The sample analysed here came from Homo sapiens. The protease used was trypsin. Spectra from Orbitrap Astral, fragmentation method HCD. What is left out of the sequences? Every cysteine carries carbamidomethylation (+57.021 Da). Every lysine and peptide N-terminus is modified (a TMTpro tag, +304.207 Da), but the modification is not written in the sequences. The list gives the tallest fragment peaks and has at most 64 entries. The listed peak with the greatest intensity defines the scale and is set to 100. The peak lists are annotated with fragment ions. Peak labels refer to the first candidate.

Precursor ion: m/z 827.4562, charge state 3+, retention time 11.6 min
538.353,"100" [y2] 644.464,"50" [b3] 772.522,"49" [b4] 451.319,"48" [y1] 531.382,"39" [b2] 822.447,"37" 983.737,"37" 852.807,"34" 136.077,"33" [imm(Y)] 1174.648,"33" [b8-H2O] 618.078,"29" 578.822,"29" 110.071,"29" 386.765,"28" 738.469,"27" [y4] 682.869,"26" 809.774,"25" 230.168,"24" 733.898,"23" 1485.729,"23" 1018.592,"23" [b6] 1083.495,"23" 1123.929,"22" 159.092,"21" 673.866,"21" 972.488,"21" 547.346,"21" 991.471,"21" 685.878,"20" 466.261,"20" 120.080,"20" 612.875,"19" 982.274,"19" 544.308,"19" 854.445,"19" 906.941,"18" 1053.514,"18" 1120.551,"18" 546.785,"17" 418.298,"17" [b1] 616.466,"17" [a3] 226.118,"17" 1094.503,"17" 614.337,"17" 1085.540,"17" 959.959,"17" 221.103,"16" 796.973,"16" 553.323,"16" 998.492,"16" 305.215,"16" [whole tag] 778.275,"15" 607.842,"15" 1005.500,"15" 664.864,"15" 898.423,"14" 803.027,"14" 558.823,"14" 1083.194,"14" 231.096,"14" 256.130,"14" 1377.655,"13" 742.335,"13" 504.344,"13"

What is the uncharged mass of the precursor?
With 1.00728 as the proton mass, (m/z − 1.00728) × 3 = 2479.347 Da.

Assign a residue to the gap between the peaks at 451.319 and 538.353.
Gap 87.034: serine (S), residue mass 87.032.

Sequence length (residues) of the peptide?
It contains 18 residues.

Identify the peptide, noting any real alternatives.
1. LLLQMDSSATAYGSTVSK [99%]

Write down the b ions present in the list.
b1, b2, b3, b4 and b6.

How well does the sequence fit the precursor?
Since the calculated m/z is 827.4569, the error works out to -0.9 ppm.

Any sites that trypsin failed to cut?
None were missed.

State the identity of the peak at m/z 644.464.
At m/z 644.464 the ion is b3, which denotes the first 3 residues (LLL), charge 1+.